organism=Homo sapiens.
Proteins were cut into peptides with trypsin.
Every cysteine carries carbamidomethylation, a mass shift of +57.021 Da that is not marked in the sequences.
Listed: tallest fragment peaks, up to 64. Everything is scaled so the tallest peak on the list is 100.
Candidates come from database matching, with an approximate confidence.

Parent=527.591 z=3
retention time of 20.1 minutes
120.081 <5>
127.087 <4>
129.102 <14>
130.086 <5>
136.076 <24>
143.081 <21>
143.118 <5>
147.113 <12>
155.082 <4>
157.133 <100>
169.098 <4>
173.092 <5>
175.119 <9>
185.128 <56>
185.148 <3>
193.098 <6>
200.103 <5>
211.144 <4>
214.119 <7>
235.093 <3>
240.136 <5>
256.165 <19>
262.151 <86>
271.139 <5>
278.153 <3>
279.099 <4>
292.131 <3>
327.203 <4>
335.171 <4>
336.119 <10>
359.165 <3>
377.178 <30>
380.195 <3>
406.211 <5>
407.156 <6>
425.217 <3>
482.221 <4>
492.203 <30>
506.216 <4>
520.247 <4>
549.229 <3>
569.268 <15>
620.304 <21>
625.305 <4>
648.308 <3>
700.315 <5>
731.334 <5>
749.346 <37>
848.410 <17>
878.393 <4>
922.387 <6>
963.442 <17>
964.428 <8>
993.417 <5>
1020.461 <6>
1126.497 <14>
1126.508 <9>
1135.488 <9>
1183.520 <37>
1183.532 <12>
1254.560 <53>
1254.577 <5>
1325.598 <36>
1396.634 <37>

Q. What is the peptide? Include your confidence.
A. {"ALAAAGYDVEKN[Deamidated]N[Deamidated]SR": 0.99}

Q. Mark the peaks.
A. 136.076 (imm(Y)), 143.081 (int(AA)), 157.133 (a2), 175.119 (y1), 185.128 (b2), 200.103 (int(AAG)), 214.119 (int(AAA)), 256.165 (b3), 262.151 (y2), 271.139 (int(AAAG)), 279.099 (int(YD)), 292.131 (int(AGY)), 327.203 (b4), 336.119 (int(GYD)), 359.165 (y3-H2O), 377.178 (y3), 407.156 (int(AGYD)), 482.221 (y8^2), 492.203 (y4), 620.304 (y5), 731.334 (y6-H2O), 749.346 (y6), 848.410 (y7), 963.442 (y8), 1126.497 (y9), 1183.520 (y10), 1254.560 (y11), 1325.598 (y12), 1396.634 (y13)

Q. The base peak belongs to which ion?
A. The signal at m/z 157.133 is annotated a2: the first 2 residues (AL), charge 1+, minus CO.

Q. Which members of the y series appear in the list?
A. y1, y2, y3, y4, y5, y6, y7, y8, y9, y10, y11, y12 and y13.

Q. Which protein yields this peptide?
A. Histone H1.4 (H1-4, P10412), residues 65 to 79 (other genes whose proteins hold it: 4).